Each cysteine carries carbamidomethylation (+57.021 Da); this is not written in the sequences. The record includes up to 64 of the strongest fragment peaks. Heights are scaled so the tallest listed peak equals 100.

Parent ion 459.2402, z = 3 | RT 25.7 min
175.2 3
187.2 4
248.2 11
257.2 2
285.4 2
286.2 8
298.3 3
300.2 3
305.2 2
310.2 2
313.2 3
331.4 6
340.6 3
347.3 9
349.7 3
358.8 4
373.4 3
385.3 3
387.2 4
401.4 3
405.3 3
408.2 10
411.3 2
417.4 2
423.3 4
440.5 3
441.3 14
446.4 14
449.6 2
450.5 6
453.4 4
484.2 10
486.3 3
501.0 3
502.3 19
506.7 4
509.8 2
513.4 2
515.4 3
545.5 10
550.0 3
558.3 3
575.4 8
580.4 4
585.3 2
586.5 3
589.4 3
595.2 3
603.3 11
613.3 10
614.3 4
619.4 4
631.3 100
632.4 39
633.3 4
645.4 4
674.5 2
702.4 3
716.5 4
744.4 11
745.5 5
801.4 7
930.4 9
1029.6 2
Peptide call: ERTDELGEVVTK - 99%
Modified residues: none | Elemental formula: C57H98N16O23 | Mass error: -0.2 ppm | Matched intensity: 53% | Backbone bonds with an ion: 9 of 11 | Order not shown by the fragments: E1-R2, T11-K12
Annotation: 248.2 (y2) | 347.3 (y3) | 446.4 (y4) | 575.4 (y5) | 286.2 (b2) | 387.2 (b3) | 502.3 (b4) | 631.3 (b5) | 744.4 (b6) | 801.4 (b7) | 401.4 (b7++) | 930.4 (b8) | 1029.6 (b9) | 515.4 (b9++) | 484.2 (b4-H2O) | 613.3 (b5-H2O) | 603.3 (a5)

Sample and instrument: Recorded for this sample: run type: fraction series; organism: Candidatus Nanohaloarchaeum antarcticus with Halorubrum lacusprofundi (enrichment co-culture); material: cells (whole cell protein extract); extract: SDS-PAGE gel slice, in-gel trypsin digest; fraction: gel slice 95-175 kDa. Proteolysis: trypsin. What were the spectra measured on? Orbitrap Fusion Lumos. Low-resolution MS/MS; allow 0.5 m/z on fragment masses.